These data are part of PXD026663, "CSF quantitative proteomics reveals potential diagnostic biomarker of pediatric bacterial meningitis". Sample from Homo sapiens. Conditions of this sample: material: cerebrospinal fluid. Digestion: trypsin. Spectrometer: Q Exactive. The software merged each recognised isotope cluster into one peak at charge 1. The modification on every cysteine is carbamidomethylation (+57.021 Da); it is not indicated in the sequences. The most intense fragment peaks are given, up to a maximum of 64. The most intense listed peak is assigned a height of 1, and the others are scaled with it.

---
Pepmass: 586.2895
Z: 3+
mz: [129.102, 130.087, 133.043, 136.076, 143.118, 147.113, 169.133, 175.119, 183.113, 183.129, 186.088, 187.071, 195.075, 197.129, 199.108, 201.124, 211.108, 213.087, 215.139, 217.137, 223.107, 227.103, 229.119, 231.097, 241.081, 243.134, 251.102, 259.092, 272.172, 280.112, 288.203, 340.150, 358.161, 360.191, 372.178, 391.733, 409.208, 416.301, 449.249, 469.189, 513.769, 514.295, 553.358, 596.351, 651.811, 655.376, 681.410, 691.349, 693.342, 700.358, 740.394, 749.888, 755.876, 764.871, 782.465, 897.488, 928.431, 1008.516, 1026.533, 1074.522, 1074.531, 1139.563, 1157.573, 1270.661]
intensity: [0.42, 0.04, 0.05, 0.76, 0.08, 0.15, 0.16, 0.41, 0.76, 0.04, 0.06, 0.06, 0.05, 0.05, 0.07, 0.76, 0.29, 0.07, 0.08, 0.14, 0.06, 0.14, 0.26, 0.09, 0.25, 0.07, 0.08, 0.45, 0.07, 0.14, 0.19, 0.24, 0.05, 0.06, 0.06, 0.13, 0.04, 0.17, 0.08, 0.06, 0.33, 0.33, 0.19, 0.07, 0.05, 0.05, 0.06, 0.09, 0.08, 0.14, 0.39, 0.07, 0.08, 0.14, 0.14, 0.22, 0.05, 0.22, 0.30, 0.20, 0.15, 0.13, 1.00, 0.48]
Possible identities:
#1 EVEELMEDTQHKLR, 0.99
Error: +0.3 ppm
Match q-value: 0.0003
Protein: Dickkopf-related protein 3 (DKK3, Q9UBP4)
Protein positions: 53-66
Precursor neutral mass: 1755.847 Da
Fragment ions: 175.119 y1, 201.124 a2, 211.108 b2-H2O, 215.139 EL-CO internal, 229.119 b2, 231.097 EE-CO internal, 241.081 EE-H2O internal, 243.134 EL internal, 259.092 EE internal, 288.203 y2, 340.150 b3-H2O, 358.161 b3, 372.178 EEL internal, 391.733 y6^2, 416.301 y3, 449.249 y7^2, 469.189 b4-H2O, 513.769 y8^2, 553.358 y4, 681.410 y5, 691.349 y11-H2O^2, 700.358 y11^2, 755.876 y12-H2O^2, 764.871 y12^2, 782.465 y6, 897.488 y7, 1008.516 y8-H2O, 1026.533 y8, 1139.563 y9-H2O, 1157.573 y9, 1270.661 y10